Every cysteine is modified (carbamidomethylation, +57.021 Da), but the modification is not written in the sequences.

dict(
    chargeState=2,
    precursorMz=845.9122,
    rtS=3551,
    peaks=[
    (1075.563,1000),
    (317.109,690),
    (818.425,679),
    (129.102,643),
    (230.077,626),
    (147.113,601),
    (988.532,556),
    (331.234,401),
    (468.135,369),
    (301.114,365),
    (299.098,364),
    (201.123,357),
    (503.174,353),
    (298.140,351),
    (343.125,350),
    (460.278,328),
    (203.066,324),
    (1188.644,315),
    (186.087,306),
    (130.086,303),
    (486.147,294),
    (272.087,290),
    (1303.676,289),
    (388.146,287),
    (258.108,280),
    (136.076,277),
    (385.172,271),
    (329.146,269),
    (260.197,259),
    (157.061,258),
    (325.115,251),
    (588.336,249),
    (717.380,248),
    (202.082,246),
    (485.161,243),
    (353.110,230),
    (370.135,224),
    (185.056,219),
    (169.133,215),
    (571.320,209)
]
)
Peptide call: SDNADLSGITEQEALK - 0.99
Mods: none | Intensity explained: 79% | Bonds covered: 13 of 15 | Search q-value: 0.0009 | Specificity: one end was not made by the enzyme | Residues the ladder does not order: S1-D2, G8-I9
Ion assignments:
1075.563: y10
317.109: b3
818.425: y7
129.102: y1-H2O
230.077: int DN
147.113: y1
988.532: y9
331.234: y3
301.114: int DNA
299.098: b3-H2O
201.123: int LS
503.174: b5
460.278: y4
203.066: b2
1188.644: y11
186.087: int NA
130.086: y1-NH3
486.147: b5-NH3
1303.676: y12
388.146: b4
258.108: int EQ
329.146: int QEA
260.197: y2
588.336: y5
717.380: y6
202.082: int DN-CO
485.161: b5-H2O
370.135: b4-H2O
185.056: b2-H2O

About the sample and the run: Enzyme: trypsin. Instrument used: Q Exactive.